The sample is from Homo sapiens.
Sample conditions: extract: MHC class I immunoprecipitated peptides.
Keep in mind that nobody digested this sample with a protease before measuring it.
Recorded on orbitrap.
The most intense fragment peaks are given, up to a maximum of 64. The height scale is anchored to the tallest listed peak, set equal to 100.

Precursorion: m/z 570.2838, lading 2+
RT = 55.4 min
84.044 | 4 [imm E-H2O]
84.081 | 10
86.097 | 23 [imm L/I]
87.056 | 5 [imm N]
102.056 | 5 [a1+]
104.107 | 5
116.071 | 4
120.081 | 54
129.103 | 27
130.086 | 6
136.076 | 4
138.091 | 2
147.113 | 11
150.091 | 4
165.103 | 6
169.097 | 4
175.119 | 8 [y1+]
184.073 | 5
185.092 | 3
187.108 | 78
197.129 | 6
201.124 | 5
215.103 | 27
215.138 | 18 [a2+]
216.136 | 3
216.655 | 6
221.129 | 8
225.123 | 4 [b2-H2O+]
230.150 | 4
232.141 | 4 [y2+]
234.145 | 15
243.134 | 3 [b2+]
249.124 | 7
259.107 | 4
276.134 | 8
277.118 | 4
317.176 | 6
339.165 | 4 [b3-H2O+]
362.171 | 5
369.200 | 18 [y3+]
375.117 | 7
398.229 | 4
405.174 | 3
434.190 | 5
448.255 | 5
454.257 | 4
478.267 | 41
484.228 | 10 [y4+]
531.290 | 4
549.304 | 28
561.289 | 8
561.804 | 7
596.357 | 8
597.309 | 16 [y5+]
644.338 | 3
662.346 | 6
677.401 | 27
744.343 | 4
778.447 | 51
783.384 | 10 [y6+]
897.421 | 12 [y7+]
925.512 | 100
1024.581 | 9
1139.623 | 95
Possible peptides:
1. ELNWLDHGR (0.99)
Elemental formula: C50H74N16O15
Precursor mass error: +1.0 ppm
Backbone bonds with an ion: 7 of 8
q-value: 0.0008
From protein: Talin-1 (TLN1, Q9Y490)
Protein's organism: Homo sapiens
Probable co-eluting peptide: DVFTKAPFSK/2 at m/z 570.31, with y1+ 147.113, b2+ 215.103, y2+ 234.145, b3+ 362.171, y4+ 478.267, y5+ 549.304, b6+ 662.346, y6+ 677.401, y7+ 778.447, y8+ 925.512, y9+ 1024.581